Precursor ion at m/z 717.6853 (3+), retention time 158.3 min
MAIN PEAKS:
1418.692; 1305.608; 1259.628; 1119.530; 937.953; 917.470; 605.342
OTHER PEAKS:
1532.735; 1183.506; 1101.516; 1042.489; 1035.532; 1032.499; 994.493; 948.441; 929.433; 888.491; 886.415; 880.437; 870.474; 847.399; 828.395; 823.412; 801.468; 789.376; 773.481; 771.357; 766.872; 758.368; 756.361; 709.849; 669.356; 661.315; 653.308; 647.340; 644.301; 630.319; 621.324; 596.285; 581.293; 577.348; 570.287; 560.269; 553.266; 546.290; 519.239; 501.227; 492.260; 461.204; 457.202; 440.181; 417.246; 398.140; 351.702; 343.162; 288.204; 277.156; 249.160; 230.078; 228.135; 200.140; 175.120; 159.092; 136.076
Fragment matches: 175.120 [y1], 288.204 [y2], 417.246 [y3], 546.290 [y4], 661.315 [y5], 789.376 [y6], 917.470 [y7], 560.269 [y9^2], 1305.608 [y10], 653.308 [y10^2], 1418.692 [y11], 709.849 [y11^2], 1532.735 [y12], 766.872 [y12^2], 823.412 [y13^2], 880.437 [y14^2], 937.953 [y15^2], 994.493 [y16^2], 277.156 [b2], 771.357 [y6-H2O], 929.433 [y15-NH3^2], 249.160 [a2], 200.140 [internal-NL-CO], 228.135 [internal-NL], 230.078 [internal-DN], 343.162 [internal-LDN], 457.202 [internal-DNLN], 136.076 [Y immonium], 159.092 [W immonium]
Shortlist:
#1 YLDNLNLWSDKQDEELR | almost certain
Modified residues: none; Monoisotopic mass: 2150.0280 Da; Error: +2.8 ppm; Cleavages seen: 15 of 16; Observed mass: 2150.034 Da

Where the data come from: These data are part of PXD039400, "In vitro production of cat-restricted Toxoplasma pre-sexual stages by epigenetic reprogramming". Species in the dataset: Homo sapiens and Toxoplasma gondii RH. Recorded for this sample: strain: RH AP2XII-1 mAID / AP2XI-2 mAID; material: infected human foreskin fibroblast cells; genotype: AP2XII-1 and AP2XI-2 conditional double knockdown (auxin-inducible degron); treatment: indole-3-acetic acid (AP2 depletion); time: 48 h; medium: DMEM with 10% fetal bovine serum. The protease used was trypsin. What were the spectra measured on? Q Exactive HF.